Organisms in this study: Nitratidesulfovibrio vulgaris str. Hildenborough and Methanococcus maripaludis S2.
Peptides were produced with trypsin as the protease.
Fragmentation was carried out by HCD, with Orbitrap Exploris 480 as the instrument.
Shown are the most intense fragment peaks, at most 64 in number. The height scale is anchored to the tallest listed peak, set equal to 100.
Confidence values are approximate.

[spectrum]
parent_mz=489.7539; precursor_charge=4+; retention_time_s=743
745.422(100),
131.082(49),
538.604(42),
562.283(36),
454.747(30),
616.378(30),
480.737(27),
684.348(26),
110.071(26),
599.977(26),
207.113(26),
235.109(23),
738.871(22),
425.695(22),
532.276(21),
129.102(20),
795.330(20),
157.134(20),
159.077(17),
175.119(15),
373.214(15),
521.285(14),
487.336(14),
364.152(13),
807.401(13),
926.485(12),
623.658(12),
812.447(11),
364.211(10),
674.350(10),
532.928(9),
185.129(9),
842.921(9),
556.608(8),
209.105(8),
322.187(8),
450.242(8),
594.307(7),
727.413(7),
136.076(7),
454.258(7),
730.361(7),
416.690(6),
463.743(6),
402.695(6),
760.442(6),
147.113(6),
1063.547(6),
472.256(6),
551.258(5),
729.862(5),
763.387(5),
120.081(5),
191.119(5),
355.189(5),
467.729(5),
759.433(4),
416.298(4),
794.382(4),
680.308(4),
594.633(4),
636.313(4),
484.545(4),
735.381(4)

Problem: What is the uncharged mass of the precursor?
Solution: The value is 1954.986 Da, the product of (m/z − 1.00728) and 4.

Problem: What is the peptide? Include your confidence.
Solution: SAIAHENAVHNKYAQFR (near certain, 99%)

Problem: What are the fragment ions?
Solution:
  110.071 H immonium
  120.081 F immonium
  131.082 a2
  136.076 Y immonium
  157.134 AI-CO internal
  159.077 b2
  175.119 y1
  185.129 AI internal
  207.113 YA-CO internal
  209.105 AH internal
  235.109 YA internal
  322.187 y2
  355.189 y8+++
  450.242 y3
  463.743 y7++
  521.285 y4
  532.276 y8++
  538.604 y13+++
  562.283 y14+++
  594.633 b16+++
  599.977 y15+++
  623.658 y16+++
  674.350 y11++
  684.348 y5
  729.862 y12-H2O++
  730.361 y12-NH3++
  738.871 y12++
  794.382 b8
  807.401 y13++
  812.447 y6
  842.921 y14++
  926.485 y7
  1063.547 y8

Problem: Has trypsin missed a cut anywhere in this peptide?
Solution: Missed sites: 1, after K12.

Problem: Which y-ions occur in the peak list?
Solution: y1, y2, y3, y4, y5, y6, y7, y8, y11, y12, y13, y14, y15 and y16.